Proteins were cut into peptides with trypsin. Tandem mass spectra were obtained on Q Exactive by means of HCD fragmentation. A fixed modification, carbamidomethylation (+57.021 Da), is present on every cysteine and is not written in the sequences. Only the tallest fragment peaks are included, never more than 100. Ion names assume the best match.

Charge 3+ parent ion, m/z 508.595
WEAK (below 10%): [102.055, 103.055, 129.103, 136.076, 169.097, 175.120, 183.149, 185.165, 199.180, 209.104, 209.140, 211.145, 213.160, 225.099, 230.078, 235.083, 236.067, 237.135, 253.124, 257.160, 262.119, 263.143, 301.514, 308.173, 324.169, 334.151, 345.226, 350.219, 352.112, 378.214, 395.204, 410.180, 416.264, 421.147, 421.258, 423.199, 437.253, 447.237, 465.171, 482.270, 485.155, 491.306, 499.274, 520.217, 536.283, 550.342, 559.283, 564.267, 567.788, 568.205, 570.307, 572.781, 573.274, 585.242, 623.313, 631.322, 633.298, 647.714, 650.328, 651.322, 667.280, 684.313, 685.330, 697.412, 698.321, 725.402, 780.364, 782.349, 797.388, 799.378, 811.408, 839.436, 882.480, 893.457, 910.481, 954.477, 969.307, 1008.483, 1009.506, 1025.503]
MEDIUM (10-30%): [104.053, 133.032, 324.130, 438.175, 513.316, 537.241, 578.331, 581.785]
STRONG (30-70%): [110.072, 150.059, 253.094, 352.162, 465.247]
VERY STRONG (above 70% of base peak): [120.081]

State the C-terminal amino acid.
Residue: methionine (M).

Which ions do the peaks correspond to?
- F immonium, 120.081
- b3, 352.162
- b4, 465.247
- H immonium, 110.072
- b2, 253.094
- y1, 150.059
- b5, 578.331
- M immonium, 104.053
- NDAH internal, 438.175
- b10^2, 581.785
- DAH internal, 324.130
- b9, 1025.503
- DAHV internal, 423.199
- HV internal, 237.135
- y7, 799.378
- AHV internal, 308.173
- b6, 725.402
- AH internal, 209.104
- b9-17, 1008.483
- y4, 499.274
- b10-17^2, 573.274
- y6, 685.330
- VL-28 internal, 185.165
- a2, 225.099
- HV-28 internal, 209.140
- y5, 570.307
- b4-18, 447.237
- b3-18, 334.151
- FN internal, 262.119
- b10-18^2, 572.781
- VL internal, 213.160
- y7-17, 782.349
- a4, 437.253
- HVL internal, 350.219
- ND internal, 230.078
- AHVL internal, 421.258
- b11^2, 631.322
- b8, 954.477
- b2-18, 235.083
- y2, 263.143
- a3, 324.169
- b7, 839.436

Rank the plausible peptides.
DHVLLFNDAHVLM, probability 99%

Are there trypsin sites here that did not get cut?
The peptide contains none.

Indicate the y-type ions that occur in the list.
y1, y2, y4, y5, y6 and y7.